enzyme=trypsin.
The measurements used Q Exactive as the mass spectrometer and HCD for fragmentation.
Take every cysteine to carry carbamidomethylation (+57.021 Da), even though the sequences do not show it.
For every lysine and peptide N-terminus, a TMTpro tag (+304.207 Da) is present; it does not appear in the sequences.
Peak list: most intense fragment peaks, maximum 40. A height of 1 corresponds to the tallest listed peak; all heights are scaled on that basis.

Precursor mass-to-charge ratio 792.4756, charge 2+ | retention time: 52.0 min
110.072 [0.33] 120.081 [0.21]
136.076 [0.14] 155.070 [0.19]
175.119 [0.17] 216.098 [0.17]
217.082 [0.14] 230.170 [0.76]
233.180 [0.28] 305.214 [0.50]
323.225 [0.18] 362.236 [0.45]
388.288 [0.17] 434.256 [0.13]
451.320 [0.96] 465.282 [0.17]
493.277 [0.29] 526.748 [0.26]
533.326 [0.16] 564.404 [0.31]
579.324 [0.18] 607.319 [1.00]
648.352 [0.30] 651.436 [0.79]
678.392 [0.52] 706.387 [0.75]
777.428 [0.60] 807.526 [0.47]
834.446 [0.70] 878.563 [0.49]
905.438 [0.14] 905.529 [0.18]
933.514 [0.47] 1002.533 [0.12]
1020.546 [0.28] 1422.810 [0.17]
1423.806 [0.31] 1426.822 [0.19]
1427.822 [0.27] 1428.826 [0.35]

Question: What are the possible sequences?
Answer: GMNVAGVSLK
Chance of being right: 0.99

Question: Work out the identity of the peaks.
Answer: whole tag 305.214 | b1 362.236 | y1 451.320 | a2 465.282 | b2 493.277 | y2 564.404 | a3 579.324 | b3 607.319 | y3 651.436 | a4 678.392 | b4 706.387 | b5 777.428 | y5 807.526 | b6 834.446 | y6 878.563 | b7 933.514 | b8-H2O 1002.533 | b8 1020.546

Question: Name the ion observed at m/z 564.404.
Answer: m/z 564.404 is due to y2, that is, the last 2 residues (LK), charge 1+.